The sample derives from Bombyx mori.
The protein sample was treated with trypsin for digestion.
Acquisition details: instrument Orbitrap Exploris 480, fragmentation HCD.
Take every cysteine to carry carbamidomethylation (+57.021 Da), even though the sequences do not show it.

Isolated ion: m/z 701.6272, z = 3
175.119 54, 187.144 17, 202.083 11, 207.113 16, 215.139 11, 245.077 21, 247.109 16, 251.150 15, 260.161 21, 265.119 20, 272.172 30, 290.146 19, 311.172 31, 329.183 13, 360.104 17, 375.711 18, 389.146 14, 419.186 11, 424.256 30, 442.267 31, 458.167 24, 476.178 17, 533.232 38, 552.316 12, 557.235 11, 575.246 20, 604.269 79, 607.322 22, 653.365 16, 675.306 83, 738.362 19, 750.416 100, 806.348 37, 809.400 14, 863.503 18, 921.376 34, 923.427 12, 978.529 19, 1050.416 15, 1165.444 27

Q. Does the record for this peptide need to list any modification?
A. No reportable modification.

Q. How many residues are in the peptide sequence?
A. Number of residues: 18.

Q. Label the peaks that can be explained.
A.
y1	175.119
y2	290.146
y3	419.186
y4	533.232
y5	604.269
y6	675.306
y7	806.348
y8	921.376
y9	1050.416
y10	1165.444
b3-H2O	389.146
b4-H2O	476.178
b5-H2O	575.246
a2	265.119
int(TL-CO)	187.144
int(NS)	202.083
int(TL)	215.139
int(DE)	245.077
int(DED)	360.104

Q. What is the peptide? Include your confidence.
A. EYNSVMTLDEDMAANEDR [almost certain]
Likely also present: LHENLMANNSDLPTYLTR [z=3] - b2 251.150, y4 552.316, b5 607.322, y5 653.365, b6 738.362, y6 750.416, b7 809.400, y7 863.503, y8 978.529